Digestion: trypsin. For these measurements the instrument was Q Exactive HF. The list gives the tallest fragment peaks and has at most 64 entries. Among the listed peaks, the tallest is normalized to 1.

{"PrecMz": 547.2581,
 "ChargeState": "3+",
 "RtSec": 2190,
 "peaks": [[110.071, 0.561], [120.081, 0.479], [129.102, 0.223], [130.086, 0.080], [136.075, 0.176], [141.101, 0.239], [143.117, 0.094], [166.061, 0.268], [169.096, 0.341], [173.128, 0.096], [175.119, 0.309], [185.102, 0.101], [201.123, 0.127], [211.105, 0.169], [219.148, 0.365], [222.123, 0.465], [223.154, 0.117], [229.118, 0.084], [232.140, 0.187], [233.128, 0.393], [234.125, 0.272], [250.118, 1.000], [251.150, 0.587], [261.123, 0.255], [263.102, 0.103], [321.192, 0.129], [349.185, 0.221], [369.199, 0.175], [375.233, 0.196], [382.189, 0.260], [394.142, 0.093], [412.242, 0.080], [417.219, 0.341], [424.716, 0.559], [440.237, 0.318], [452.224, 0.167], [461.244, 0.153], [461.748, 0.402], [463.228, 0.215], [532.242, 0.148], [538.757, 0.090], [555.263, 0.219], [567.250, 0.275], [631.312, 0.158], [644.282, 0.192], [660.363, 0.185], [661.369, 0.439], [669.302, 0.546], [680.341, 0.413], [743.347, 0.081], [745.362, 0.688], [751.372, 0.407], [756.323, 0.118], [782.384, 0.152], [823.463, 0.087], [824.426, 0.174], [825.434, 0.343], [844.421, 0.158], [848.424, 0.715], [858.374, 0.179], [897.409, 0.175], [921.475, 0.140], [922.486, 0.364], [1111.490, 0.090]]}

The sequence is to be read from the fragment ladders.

Charge 3+ and m/z 547.2581 put the neutral mass of the precursor at 1638.752 Da.

y series from the C-terminal end, starting value H2O + H+ (19.018):
y1 175.119: +156.101 = R
y2 232.140: +57.021 = G
y3 369.199: +137.059 = H
y4 440.237: +71.038 = A
y5 555.263: +115.026 = D
y6 669.302: +114.039 = N
y7 782.384: +113.082 = L/I
y8 897.409: +115.025 = D
Remaining mass between the last y ion and MH+: 742.35 = a gap, not read here

b series from the N-terminal end, starting value H+ (1.007):
b2 251.150: +250.143 = a gap that fits H + L/I (order open)
b3 382.189: +131.039 = M
b5 644.282: +262.093 = a gap that fits D + F, or M + M (order open)
b6 743.347: +99.065 = V
b7 858.374: +115.027 = D

Combined: <250.143>M<262.093>VDLNDAHGR. These steps give only the mass of each gap. L = Leu or Ile.

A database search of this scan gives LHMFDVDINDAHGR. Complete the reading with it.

250.143 Da is LH, whose residues add up to 250.143.
262.093 Da is FD, whose residues add up to 262.095.
Whole peptide: calculated 1638.757 Da, measured 1638.752.

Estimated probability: 0.99
Peak identities:
110.071,imm. H
120.081,imm. F
175.119,y1
185.102,y3++
223.154,a2
232.140,y2
251.150,b2
369.199,y3
382.189,b3
394.142,internal-MFD
440.237,y4
555.263,y5
644.282,b5
669.302,y6
743.347,b6
782.384,y7
858.374,b7
897.409,y8
Likely also present: VFPAIDYNR/2 at m/z 547.79, with y3 452.224, y4 567.250, y6 751.372, y7 848.424